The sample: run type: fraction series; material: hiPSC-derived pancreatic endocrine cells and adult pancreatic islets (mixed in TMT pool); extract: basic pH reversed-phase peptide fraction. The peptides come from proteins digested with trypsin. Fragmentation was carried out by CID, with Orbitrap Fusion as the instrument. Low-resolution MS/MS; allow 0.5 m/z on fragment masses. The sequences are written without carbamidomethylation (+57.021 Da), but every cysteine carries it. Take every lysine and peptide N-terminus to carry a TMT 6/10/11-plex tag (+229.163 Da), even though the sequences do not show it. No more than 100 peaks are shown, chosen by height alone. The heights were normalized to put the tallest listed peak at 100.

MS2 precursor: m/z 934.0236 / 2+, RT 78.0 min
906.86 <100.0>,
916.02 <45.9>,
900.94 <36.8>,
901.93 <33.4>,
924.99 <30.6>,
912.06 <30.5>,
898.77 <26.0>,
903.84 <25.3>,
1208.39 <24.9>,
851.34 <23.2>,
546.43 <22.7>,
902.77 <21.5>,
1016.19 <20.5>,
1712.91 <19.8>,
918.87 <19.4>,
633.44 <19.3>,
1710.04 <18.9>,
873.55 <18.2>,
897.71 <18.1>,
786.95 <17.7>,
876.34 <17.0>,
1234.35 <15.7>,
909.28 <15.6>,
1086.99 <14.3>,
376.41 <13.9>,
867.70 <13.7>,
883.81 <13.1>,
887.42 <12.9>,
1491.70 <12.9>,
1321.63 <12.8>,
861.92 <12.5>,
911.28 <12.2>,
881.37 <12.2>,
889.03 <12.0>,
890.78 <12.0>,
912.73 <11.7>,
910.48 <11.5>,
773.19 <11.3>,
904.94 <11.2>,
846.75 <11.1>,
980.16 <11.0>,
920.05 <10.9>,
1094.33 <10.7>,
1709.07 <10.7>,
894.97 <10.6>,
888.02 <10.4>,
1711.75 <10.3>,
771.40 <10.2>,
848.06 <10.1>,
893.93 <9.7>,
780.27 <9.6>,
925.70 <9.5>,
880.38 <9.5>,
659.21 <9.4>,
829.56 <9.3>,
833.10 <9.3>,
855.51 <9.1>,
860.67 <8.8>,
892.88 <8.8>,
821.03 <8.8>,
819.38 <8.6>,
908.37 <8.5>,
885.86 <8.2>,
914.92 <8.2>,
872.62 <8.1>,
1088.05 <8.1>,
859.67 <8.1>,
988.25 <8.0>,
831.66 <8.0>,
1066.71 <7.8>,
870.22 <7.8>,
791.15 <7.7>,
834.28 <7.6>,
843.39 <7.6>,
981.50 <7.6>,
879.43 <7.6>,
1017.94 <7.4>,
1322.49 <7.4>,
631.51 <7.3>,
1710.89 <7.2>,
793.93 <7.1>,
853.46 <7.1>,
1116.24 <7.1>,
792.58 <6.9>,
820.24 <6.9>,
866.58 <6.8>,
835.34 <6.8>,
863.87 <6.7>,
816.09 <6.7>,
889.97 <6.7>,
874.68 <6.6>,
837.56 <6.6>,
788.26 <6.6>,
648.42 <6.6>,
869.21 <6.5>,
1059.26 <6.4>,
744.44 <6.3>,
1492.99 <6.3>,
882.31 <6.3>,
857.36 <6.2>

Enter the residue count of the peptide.
Residue count: 13.

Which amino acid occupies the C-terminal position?
K, that is, lysine.

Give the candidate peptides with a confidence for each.
SQTINNEAFSGIK (confident)

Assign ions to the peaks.
- parent-H2O++, 924.99
- y9, 1208.39
- y6, 851.34
- y3 or b3, 546.43
- y4, 633.44
- y1, 376.41
- b6, 887.42
- b12, 1491.70
- y10 or b10, 1321.63
- b5, 773.19
- y8, 1094.33
- y5, 780.27
- b4, 659.21
- a4, 631.51

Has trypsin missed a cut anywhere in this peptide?
The peptide contains none.

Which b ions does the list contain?
b4, b5, b6 and b12.

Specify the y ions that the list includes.
y1, y4, y5, y6, y8 and y9.

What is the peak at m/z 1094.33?
The ion y8 accounts for m/z 1094.33: the last 8 residues (NEAFSGIK), charge 1+.